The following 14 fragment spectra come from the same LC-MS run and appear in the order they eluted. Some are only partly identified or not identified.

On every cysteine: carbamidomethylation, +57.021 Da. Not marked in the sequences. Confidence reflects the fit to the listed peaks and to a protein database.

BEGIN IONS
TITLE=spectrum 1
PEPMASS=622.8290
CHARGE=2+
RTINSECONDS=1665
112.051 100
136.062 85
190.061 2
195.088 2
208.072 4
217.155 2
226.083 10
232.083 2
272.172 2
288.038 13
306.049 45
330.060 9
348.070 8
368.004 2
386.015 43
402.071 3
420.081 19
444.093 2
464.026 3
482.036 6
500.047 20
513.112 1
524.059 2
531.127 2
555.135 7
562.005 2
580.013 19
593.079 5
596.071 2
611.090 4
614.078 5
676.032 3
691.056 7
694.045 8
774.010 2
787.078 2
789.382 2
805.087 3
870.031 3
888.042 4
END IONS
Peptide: PGGPEAGAAHKPR [30%]
Measured neutral mass: 1243.643 Da
Peak identities: 272.17 y2

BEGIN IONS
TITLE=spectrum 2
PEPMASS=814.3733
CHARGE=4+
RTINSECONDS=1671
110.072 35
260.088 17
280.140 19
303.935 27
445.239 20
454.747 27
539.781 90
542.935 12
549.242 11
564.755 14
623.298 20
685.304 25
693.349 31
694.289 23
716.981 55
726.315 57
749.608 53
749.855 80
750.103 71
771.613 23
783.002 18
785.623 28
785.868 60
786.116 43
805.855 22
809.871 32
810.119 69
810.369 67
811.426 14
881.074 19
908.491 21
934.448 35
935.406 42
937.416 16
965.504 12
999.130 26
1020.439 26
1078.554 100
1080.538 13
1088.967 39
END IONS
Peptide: DGSP(ox)GGKGDRGENGSP(ox)GAP(ox)GAP(ox)GHP(ox)GPP(ox)GPVGPSGK [30%]
Measured neutral mass: 3253.464 Da
Peak identities: 110.07 imm H | 260.09 b3 | 445.24 y5 | 454.75 y10 2+ | 539.78 y12 2+ | 542.94 y18 3+ | 549.24 internal P(ox)GAP(ox)GH | 623.30 y21 3+ | 693.35 y15 2+ | 694.29 b15 2+ | 726.32 b24 3+ | 749.61 y33 4+ | 749.86 y33 4+ 13C | 750.10 y33 4+ 13C2 | 783.00 b26 3+ | 805.86 b18-H2O 2+ | 809.87 p-H2O 4+ | 810.12 p-NH3 4+ | 810.37 p-NH3 4+ 13C | 811.43 y9 | 908.49 y10 | 934.45 y21 2+ | 935.41 b21 2+ | 937.42 b31 3+ | 965.50 y11 | 999.13 y33 3+ | 1020.44 b23 2+ | 1078.55 y12 | 1088.97 b24 2+

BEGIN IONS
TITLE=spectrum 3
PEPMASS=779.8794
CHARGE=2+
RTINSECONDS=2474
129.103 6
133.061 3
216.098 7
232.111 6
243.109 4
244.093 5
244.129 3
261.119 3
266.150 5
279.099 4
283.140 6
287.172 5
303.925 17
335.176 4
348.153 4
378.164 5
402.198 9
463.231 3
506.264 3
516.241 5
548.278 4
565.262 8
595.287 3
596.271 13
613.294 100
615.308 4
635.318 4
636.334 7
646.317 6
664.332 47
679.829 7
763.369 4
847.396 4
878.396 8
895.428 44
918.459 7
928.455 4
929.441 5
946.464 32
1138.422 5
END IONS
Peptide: TGKDYVPGQPPASQN [99%]
Precursor error: +1.2 ppm; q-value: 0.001; Species: Mus musculus; Measured neutral mass: 1557.744 Da; Cleavage: one end was not made by the enzyme
Peak identities: 133.06 y1 | 216.10 internal SQ | 243.11 y2-H2O | 244.09 y2-NH3 | 244.13 internal KD | 261.12 y2 | 266.15 internal PPA | 279.10 internal DY | 283.14 internal PGQ | 287.17 b3 | 348.15 y3 | 378.16 internal DYV | 402.20 b4 | 506.26 internal KDYV | 516.24 y5 | 565.26 b5 | 595.29 y6-H2O | 596.27 y6-NH3 | 613.29 y6 | 636.33 a6 | 646.32 b6-H2O | 664.33 b6 | 878.40 y9-NH3 | 895.43 y9 | 928.46 b9-H2O | 929.44 b9-NH3 | 946.46 b9

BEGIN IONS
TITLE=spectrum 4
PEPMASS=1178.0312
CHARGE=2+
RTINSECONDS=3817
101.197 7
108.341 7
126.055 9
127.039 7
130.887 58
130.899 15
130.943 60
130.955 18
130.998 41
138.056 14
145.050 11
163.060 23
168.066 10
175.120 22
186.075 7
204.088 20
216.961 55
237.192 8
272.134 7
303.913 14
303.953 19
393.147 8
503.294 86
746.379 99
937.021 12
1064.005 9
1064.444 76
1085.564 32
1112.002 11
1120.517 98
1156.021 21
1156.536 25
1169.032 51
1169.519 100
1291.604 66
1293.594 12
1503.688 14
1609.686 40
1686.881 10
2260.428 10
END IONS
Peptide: N(deam)NYATMRPDSTEIDQDTINR [85%]
Precursor error: +1.4 ppm; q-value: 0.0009; Species: Mus musculus; Measured neutral mass: 2354.048 Da
Peak identities: 175.12 y1 | 272.13 y2-NH3 | 393.15 b3 | 503.29 y4 | 746.38 y6 | 1064.44 b9 | 1112.00 y19-NH3 2+ | 1120.52 y19 2+ | 1169.03 p-H2O 2+ | 1169.52 p-NH3 2+ | 1291.60 y11 | 1503.69 y13 | 1609.69 b14

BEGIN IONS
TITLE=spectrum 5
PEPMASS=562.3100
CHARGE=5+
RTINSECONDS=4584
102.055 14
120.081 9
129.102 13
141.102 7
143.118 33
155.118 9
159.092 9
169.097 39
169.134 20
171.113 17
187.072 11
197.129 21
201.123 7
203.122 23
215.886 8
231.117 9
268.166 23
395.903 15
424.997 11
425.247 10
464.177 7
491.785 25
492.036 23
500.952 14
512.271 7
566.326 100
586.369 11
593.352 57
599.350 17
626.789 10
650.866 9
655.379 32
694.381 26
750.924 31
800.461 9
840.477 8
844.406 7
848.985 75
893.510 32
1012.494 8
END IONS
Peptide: GLLSSAEGEPAVPVLSN(deam)HRPPQPLKGR [85%]
Precursor error: +1.7 ppm; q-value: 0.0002; Species: Mus musculus; Measured neutral mass: 2806.514 Da
Peak identities: 102.06 imm E | 141.10 internal PA-CO | 143.12 a2 | 169.10 internal PA | 169.13 internal VP-CO | 171.11 b2 | 187.07 internal EG | 197.13 internal VP | 201.12 internal LS | 268.17 internal PAV | 395.90 y10 3+ | 500.95 y13 3+ | 512.27 internal PVLSN(deam) | 566.33 y15 3+ | 593.35 y10 2+ | 599.35 y16 3+ | 650.87 y11 2+ | 655.38 y18 3+ | 694.38 y12 2+ | 750.92 y13 2+ | 800.46 y14 2+ | 840.48 y15-NH3 2+ | 844.41 b9 | 848.99 y15 2+ | 1012.49 b11

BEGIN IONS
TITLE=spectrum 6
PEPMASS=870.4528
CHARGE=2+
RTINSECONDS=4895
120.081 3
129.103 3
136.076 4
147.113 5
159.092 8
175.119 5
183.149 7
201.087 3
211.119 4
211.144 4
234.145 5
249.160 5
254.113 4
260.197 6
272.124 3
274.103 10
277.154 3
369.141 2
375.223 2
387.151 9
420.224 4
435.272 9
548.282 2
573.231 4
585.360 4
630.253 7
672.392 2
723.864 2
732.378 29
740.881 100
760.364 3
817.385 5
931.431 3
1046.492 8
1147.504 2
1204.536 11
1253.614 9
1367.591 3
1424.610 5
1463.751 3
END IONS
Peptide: LYPIAN(-nh3)GNNQSPIDIK [10%]; LYPIANGN(-nh3)NQSPIDIK [10%]; LYPIANGNN(-nh3)QSPIDIK [10%]; LYPIANGNNQ(-nh3)SPIDIK [5%]
The fragments leave the site open.
Measured neutral mass: 1738.891 Da
Peak identities (top candidate): 129.10 y1-H2O | 136.08 imm Y | 147.11 y1 | 249.16 a2 | 260.20 y2 | 277.15 b2 | 375.22 y3 | 585.36 y5 | 672.39 y6 | 723.86 y14-NH3 2+ | 732.38 y14 2+ | 1253.61 y12 | 1463.75 y14

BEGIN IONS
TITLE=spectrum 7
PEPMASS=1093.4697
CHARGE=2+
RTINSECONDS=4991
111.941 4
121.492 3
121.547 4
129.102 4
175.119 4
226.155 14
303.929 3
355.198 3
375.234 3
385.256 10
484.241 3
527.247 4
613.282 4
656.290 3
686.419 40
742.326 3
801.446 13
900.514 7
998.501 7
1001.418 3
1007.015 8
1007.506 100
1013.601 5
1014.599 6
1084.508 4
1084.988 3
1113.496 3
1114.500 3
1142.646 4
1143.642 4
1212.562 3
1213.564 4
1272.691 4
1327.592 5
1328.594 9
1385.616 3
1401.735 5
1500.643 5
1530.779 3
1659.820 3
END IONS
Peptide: no confident match
Measured neutral mass: 2184.925 Da

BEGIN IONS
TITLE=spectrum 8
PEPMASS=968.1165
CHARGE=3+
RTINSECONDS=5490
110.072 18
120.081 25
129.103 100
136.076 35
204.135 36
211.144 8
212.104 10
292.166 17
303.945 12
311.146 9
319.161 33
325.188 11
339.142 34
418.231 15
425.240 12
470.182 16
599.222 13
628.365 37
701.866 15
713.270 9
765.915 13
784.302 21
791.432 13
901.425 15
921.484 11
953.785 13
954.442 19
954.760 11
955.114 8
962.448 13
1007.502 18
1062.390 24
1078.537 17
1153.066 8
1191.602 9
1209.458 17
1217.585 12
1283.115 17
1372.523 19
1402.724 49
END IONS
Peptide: (carb)-GTHMENAYDFYKPNLASEYPLVDGK [75%]
Measured neutral mass: 2901.328 Da
Peak identities: 110.07 imm H | 120.08 imm F | 129.10 y1-H2O | 136.08 imm Y | 204.14 y2 | 211.14 internal PL | 212.10 internal PN | 292.17 internal YK | 311.15 a3 | 319.16 y3 | 325.19 internal PNL | 339.14 b3 | 418.23 y4 | 425.24 internal PLVD | 470.18 b4 | 599.22 b5 | 628.37 y6 | 701.87 y13 2+ | 713.27 b6 | 765.92 y14 2+ | 784.30 b7 | 791.43 y7 | 962.45 p-NH3 3+ | 1007.50 y9 | 1062.39 b9 | 1078.54 y10 | 1209.46 b10 | 1372.52 b11 | 1402.72 y13

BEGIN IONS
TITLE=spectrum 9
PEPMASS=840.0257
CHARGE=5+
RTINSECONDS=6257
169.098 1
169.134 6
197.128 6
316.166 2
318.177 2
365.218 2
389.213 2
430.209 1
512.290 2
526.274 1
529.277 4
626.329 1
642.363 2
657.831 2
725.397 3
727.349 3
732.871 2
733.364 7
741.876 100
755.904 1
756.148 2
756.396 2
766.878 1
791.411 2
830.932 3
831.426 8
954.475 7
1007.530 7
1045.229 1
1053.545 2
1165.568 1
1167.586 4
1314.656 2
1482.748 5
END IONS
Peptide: no confident match
Measured neutral mass: 4195.092 Da

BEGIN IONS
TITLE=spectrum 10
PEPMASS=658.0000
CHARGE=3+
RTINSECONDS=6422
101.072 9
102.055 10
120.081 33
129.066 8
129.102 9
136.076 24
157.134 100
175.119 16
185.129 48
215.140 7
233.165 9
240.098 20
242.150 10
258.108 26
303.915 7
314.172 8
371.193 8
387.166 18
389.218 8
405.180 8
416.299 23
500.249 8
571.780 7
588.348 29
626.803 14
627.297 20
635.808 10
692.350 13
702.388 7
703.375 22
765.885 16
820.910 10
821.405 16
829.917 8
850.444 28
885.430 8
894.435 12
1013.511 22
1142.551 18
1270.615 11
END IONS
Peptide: ALEQFLQEYFDGN(deam)LKR [98%]
Precursor error: +2.2 ppm; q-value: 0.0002; Species: Mus musculus; Measured neutral mass: 1970.978 Da
Peak identities: 101.07 imm Q | 102.06 imm E | 120.08 imm F | 136.08 imm Y | 157.13 a2 | 175.12 y1 | 185.13 b2 | 240.10 internal EQ-H2O | 242.15 internal LQ | 258.11 internal EQ | 314.17 b3 | 371.19 internal LEQ | 387.17 internal EQF-H2O | 389.22 internal QFL | 405.18 internal EQF | 416.30 y3 | 571.78 y9 2+ | 588.35 y5 | 626.80 y10-H2O 2+ | 627.30 y10-NH3 2+ | 635.81 y10 2+ | 692.35 y11 2+ | 702.39 b6 | 703.38 y6 | 765.89 y12 2+ | 820.91 y13-H2O 2+ | 821.41 y13-NH3 2+ | 829.92 y13 2+ | 850.44 y7 | 885.43 y14-H2O 2+ | 894.44 y14 2+ | 1013.51 y8 | 1142.55 y9 | 1270.62 y10

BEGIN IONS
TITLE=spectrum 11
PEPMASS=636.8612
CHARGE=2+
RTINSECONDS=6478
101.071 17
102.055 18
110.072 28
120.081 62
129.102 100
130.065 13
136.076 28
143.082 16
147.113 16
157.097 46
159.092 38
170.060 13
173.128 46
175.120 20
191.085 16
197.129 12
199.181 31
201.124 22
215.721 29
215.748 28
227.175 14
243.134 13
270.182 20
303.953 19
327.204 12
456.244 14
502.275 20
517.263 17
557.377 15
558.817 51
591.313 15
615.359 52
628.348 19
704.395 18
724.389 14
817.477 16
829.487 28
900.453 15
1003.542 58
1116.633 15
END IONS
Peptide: (carb)-LLGELLKDNSK [80%]
Measured neutral mass: 1271.708 Da
Peak identities: 102.06 imm E | 129.10 a1 | 147.11 y1 | 157.10 b1 | 199.18 internal LL-CO | 227.18 internal LL | 243.13 internal EL | 270.18 b2 | 327.20 b3 | 456.24 b4 | 502.28 y9 2+ | 558.82 y10 2+ | 591.31 y5 | 628.35 p-NH3 2+ | 704.40 y6 | 817.48 y7 | 1003.54 y9 | 1116.63 y10

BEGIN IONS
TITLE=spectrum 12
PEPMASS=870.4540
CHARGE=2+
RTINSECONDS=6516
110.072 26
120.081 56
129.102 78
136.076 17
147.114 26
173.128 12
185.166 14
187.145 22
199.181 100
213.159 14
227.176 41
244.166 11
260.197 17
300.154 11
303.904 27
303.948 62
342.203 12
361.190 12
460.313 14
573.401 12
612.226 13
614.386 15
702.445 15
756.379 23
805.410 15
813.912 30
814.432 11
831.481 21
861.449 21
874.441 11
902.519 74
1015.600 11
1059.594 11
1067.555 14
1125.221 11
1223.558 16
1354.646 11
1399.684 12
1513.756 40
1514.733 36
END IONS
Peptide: LLDDN(-nh3)GNIAEELSILK [35%]; LLDDNGN(-nh3)IAEELSILK [35%]
The fragments leave the site open.
Measured neutral mass: 1738.893 Da
Peak identities (top candidate): 129.10 y1-H2O | 147.11 y1 | 199.18 a2 | 227.18 b2 | 260.20 y2 | 342.20 b3 | 460.31 y4 | 573.40 y5 | 702.45 y6 | 805.41 y15-NH3 2+ | 813.91 y15 2+ | 831.48 y7 | 861.45 p-H2O 2+ | 902.52 y8 | 1015.60 y9 | 1513.76 y14

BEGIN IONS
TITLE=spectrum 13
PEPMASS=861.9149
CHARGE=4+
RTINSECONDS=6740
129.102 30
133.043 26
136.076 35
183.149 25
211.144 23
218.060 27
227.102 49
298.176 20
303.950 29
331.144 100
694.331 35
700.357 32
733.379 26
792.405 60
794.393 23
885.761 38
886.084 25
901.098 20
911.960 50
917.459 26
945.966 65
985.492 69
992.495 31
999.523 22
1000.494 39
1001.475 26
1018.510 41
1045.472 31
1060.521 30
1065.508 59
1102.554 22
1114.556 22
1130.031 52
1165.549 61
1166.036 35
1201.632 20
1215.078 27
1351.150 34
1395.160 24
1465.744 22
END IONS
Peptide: SRTWYVQATCATQGTGLYDGLDWLSHELSK as its M+1 isotope [90%]
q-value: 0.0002; Species: Mus musculus; Measured neutral mass: 3443.630 Da (M+1 peak)
Peak identities: 129.10 y1-H2O | 133.04 imm C(cam) | 136.08 imm Y | 694.33 b5 | 700.36 y6 | 917.46 y16 2+ | 945.97 y17 2+ | 992.50 b8 | 999.52 y8 | 1001.48 y18-NH3 2+ | 1060.52 y19 2+ | 1114.56 y9 | 1165.55 b21 2+

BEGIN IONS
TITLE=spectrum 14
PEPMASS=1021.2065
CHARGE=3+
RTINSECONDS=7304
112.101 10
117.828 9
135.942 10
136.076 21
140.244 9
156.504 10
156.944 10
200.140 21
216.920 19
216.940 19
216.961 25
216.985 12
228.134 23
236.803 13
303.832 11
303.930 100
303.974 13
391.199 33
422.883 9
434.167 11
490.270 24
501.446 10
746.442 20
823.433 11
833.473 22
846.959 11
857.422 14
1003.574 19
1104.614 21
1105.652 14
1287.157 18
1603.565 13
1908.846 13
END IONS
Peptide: NLYVVTEAYEVSKDTMLTGLSSVNLSVK as its M+1 isotope [90%]
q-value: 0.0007; Species: Mus musculus; Measured neutral mass: 3060.598 Da (M+1 peak)
Peak identities: 136.08 imm Y | 200.14 a2 | 228.13 b2 | 391.20 b3 | 490.27 b4 | 746.44 y7 | 833.47 y8 | 846.96 y16 2+ | 1003.57 y10 | 1104.61 y11

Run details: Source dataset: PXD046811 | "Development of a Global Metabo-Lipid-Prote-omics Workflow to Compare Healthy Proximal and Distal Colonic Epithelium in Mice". The sample analysed here came from Mus musculus. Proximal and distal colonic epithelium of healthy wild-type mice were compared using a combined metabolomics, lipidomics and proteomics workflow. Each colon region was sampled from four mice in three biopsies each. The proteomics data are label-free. The sample: genotype: wild type; health: healthy. Peptides were produced with trypsin as the protease. Spectra from Q Exactive HF-X, fragmentation method HCD.